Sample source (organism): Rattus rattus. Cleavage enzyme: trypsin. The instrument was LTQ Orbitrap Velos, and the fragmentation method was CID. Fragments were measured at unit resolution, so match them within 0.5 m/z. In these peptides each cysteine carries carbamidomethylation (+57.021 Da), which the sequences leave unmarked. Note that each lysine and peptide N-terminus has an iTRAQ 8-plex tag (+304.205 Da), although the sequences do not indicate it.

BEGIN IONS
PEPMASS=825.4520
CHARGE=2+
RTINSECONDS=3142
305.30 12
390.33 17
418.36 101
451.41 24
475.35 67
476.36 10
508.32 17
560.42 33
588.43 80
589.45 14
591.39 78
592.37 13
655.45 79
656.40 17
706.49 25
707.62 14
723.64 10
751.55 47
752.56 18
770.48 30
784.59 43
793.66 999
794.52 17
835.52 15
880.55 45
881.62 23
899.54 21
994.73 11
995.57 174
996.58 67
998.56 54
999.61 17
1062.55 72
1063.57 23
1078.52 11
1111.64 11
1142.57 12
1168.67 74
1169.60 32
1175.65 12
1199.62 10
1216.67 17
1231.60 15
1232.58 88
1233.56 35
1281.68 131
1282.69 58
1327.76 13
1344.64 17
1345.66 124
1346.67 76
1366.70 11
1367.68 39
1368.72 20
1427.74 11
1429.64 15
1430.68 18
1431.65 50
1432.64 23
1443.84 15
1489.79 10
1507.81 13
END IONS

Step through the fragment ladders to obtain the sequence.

Charge 2+ and m/z 825.4520 put the neutral mass of the precursor at 1648.889 Da.

Reading from the C-terminal end, the y series starts at water plus a proton (19.018):
y1 451.41: +432.39 = K(+304.21)
y3 655.45: +204.04 = possibly F + G, or G + M(+15.99)
y4 770.48: +115.03 = D
y5 899.54: +129.06 = E
y6 1062.55: +163.01 = Y
y8 1232.58: +170.03 = possibly A + V, or G + L/I
What is left from the last y ion to MH+: 417.32 = L/I with the terminal +304.21

b ladder, read from the N-terminal end, beginning with a proton (1.007):
b1 418.36: +417.35 = L/I with the terminal +304.21
b2 475.35: +56.99 = G
b3 588.43: +113.08 = L/I
b4 751.55: +163.12 = Y
b5 880.55: +129.00 = E
b6 995.57: +115.02 = D
b7 1142.57: +147.00 = possibly F, or M(+15.99)
b8 1199.62: +57.05 = G
Spacing between the final b ion and MH+ minus water: 432.27 = K(+304.21)

What the steps support is LGLYED[147.00 Da]GK; they leave the rest open. Any L could be I.

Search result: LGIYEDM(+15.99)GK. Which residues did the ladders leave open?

Gap 147.00 -> M(+15.99) (147.035)
Whole peptide: calculated 1648.896 Da, measured 1648.889.

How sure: very high
Fragment matches: 418.36 (b1), 451.41 (y1), 475.35 (b2), 476.36 (b2+i), 560.42 (a3), 588.43 (b3), 589.45 (b3+i), 655.45 (y3), 656.40 (y3+i), 751.55 (b4), 752.56 (b4+i), 770.48 (y4), 880.55 (b5), 881.62 (b5+i), 899.54 (y5), 995.57 (b6), 996.58 (b6+i), 1062.55 (y6), 1063.57 (y6+i), 1142.57 (b7), 1199.62 (b8), 1232.58 (y8), 1233.56 (y8+i)